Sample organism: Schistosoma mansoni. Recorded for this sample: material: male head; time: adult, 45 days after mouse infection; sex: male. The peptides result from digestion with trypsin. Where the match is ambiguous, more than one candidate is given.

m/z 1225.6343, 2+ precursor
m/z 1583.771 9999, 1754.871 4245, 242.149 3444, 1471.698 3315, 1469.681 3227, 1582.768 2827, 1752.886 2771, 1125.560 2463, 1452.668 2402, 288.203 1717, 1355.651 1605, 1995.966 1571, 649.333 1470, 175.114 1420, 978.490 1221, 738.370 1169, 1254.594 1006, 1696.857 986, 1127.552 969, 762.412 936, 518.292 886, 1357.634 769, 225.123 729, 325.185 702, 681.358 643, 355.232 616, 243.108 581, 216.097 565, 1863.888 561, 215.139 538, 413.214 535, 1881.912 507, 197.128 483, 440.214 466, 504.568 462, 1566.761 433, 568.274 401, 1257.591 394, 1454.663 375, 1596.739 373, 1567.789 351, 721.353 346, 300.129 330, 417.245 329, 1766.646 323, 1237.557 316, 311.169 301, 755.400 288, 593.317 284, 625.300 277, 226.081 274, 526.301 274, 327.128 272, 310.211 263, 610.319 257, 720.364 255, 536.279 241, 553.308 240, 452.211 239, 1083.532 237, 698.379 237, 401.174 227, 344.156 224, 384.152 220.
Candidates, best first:
- IQLTNQGIINTEFSEIMTELR - 0.99
Modified residues: none
Molecular formula: C106H176N28O36S
Calculated monoisotopic mass: 2449.2523 Da
Cleavages seen: 15 of 20
Observed mass: 2449.254 Da
Residues whose order the peaks leave open: I1-Q2, T4-Q6, S14-E15, L20-R21
Fragment annotation: [(242.149, "b(2)"), (1469.681, "y(12)"), (1582.768, "y(13)"), (1752.886, "y(15)"), (1125.560, "y(9)"), (1452.668, "y(12)-NH3"), (288.203, "y(2)"), (1355.651, "y(11)"), (649.333, "y(5)"), (978.490, "y(8)"), (738.370, "b(7)-NH3"), (1254.594, "y(10)"), (762.412, "y(6)"), (518.292, "y(4)"), (225.123, "b(2)-NH3"), (681.358, "b(6)-NH3"), (355.232, "b(3)"), (243.108, "internal NQ"), (216.097, "internal TN"), (1863.888, "y(16)-NH3"), (215.139, "internal LT"), (413.214, "internal NQGI"), (197.128, "internal LT-H2O"), (300.129, "internal NQG"), (417.245, "y(3)"), (1237.557, "y(10)-NH3"), (755.400, "b(7)"), (553.308, "b(5)-NH3"), (698.379, "b(6)"), (401.174, "internal TNQG"), (344.156, "internal TNQ")]